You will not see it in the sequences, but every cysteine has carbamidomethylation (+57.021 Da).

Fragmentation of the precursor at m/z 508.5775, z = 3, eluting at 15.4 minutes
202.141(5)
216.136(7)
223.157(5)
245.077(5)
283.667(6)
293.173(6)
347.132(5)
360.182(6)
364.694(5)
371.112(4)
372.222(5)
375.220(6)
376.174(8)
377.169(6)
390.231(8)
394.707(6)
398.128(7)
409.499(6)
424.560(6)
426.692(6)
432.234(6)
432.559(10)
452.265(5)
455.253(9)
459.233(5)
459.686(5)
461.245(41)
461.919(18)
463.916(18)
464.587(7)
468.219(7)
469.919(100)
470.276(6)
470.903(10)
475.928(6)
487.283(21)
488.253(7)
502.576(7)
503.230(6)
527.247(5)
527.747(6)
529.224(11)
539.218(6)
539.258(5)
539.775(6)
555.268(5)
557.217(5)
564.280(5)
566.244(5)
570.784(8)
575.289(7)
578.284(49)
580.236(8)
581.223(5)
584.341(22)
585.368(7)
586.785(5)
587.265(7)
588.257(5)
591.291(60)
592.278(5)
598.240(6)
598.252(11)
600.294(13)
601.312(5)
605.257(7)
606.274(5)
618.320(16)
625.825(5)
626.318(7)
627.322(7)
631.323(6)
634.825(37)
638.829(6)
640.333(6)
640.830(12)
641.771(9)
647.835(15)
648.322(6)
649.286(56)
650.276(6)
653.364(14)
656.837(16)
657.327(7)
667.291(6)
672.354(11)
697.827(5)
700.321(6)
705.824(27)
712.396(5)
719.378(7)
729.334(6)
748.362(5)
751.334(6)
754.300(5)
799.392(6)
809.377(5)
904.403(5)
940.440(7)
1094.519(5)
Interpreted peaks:
y(3)	390.231
y(4)	487.283
y(5)	584.341
y(6)	751.334
y(6)++	376.174
y(7)++	426.692
y(11)++	649.286
y(12)++	705.824
b(6)	672.354
y(3)-H2O	372.222
y(5)-H2O++	283.667
y(6)-H3PO4	653.364
y(11)-H3PO4++	600.294
y(12)-H3PO4++	656.837
b(12)-H3PO4++	640.333
prec-H3PO4+++	475.928
prec-H2O+++	502.576
Interpretation: LLSKDDTS[+79.9663]PPKDK
Posterior probability: 98%
Modified residues: phosphorylation on S8 | Elemental formula: C62H107N16O26P | Calculated mass: 1522.7280 Da | Mass error: -11.4 ppm | Share of listed intensity explained: 23% | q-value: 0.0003 | Species: Homo sapiens

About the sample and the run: Organism of origin: Homo sapiens. Digestion protease: trypsin. Which instrument? autoflex.